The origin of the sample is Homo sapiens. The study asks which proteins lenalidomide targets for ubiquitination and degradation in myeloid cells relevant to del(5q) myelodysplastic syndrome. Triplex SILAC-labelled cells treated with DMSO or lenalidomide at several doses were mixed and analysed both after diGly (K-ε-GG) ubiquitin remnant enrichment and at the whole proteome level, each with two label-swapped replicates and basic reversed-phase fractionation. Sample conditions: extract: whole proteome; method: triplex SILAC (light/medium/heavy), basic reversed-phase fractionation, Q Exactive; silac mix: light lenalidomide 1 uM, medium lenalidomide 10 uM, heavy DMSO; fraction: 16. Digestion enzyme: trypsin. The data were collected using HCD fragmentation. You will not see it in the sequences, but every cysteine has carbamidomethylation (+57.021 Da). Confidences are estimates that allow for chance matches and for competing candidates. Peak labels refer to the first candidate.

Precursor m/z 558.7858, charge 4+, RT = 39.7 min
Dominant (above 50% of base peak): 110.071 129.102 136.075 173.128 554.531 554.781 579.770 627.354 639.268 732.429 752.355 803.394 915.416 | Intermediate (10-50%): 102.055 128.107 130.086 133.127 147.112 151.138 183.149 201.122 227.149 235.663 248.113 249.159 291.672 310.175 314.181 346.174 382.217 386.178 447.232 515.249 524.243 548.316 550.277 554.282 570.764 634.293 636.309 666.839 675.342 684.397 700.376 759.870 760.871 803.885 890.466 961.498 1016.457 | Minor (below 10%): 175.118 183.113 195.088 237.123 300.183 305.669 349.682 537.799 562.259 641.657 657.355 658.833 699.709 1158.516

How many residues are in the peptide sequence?
The peptide has 19 residues.

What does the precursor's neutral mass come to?
A neutral mass of 2231.114 Da follows from (m/z − 1.00728) × 4.

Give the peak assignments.
y1 +K 147.11; y2 +Y 310.18; y3 +H 447.23; y4 +D 562.26; y5 +L 675.34; y7 +SK 890.47; y8 +A 961.50; y9 2+ +L 537.80; y11 2+ +EE 666.84; y13 2+ +GE 759.87; y14 2+ +S 803.39; b5 627.35; b5 2+ 314.18; b9 2+ 515.25; b10 2+ +E 579.77; b11 2+ +L 636.31; b17 3+ 641.66; y1-H2O 129.10; y1-NH3 130.09; b3-NH3 382.22; b5-NH3 2+ 305.67; b10-H2O 2+ 570.76; precursor-H2O 4+ 554.28; precursor-NH3 4+ 554.53; imm(E) 102.06; imm(H) 110.07; imm(Y) 136.08; precursor-NH3 4+ isotope 554.78

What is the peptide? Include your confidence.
{"KRNVESGEEELASKLDHYK": 0.99}

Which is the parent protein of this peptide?
Serine/threonine-protein phosphatase PGAM5, mitochondrial (PGAM5, Q96HS1), residues 75 to 93.

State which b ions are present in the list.
b5, b9, b10, b11 and b17.

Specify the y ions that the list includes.
y1, y2, y3, y4, y5, y7, y8, y9, y11, y13 and y14.

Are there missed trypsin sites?
Yes, 3: after K1, R2 and K14.